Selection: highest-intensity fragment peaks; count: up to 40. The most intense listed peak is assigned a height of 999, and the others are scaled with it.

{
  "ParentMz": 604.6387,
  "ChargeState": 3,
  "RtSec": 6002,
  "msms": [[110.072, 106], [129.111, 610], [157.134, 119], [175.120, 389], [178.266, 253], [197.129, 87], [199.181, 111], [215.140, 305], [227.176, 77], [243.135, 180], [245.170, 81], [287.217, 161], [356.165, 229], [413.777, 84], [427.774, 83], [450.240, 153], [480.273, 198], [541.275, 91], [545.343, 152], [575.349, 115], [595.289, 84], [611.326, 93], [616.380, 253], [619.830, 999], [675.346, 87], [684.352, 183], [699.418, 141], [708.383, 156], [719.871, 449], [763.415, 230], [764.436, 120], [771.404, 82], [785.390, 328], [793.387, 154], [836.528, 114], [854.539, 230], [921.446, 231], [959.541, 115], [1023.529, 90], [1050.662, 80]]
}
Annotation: 175.120 (y1 +R), 450.240 (y7(2+)), 619.830 (y10(2+) +PLE), 684.352 (y11(2+) +E), 719.871 (y12(2+) +A), 785.390 (y13(2+) +M), 243.135 (b2 +EL), 675.346 (y11-H2O(2+)), 356.165 (b3-H2O), 215.140 (a2)
Possible peptides:
1. ELMAEPLEPQDRLDR (fairly high)
Mods: none | Molecular formula: C76H126N22O27S | Theoretical neutral mass: 1810.8883 Da | Precursor error: +3.3 ppm | Explained intensity: 42% | Bonds covered: 6 of 14 | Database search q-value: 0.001 | Protein match: phosphoenolpyruvate--protein phosphotransferase (ptsP, Q2K3T0) | Protein positions: 17-31 | Species: Rhizobium etli | Measured neutral mass: 1810.894 Da | Stretches of unproven order: E1-L2, P6-E8, P9-D14

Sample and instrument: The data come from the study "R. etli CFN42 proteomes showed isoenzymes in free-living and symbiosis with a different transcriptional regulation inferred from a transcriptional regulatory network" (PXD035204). The sample was prepared from Rhizobium etli CFN 42. Conditions of this sample: strain: CFN42; material: bacteroids from root nodules; setting: symbiosis with Phaseolus vulgaris; time: 18 days post-inoculation. Protease used: trypsin. Instrument: LTQ, HCD.